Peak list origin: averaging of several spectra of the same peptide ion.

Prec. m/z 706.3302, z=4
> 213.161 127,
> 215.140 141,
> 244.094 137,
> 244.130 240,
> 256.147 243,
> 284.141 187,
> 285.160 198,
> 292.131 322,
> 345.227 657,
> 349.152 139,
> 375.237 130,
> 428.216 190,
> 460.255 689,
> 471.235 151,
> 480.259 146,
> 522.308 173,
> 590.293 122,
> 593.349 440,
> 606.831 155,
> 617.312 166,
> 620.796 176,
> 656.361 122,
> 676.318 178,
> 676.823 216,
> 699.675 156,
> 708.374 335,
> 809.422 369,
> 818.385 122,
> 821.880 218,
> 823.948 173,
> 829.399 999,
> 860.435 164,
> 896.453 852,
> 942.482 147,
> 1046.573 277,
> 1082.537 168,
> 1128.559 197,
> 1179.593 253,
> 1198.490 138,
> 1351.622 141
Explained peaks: 375.237 y3 | 522.308 y4 | 593.349 y5 | 708.374 y6 | 809.422 y7 | 896.453 y8 | 1082.537 y9 | 1179.593 y10 | 590.293 y10^2 | 292.131 b2 | 349.152 b3
Candidates:
  YQGYLEAMNHHGLQ[+0.9840]PWSTDAFSLR (prob. 0.60)
  YQGYLEAMN[+0.9840]HHGLQPWSTDAFSLR (prob. 0.25)
These differ only in where the modification sits.

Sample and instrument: The specimen is from Escherichia coli. Acquired with HCD fragmentation.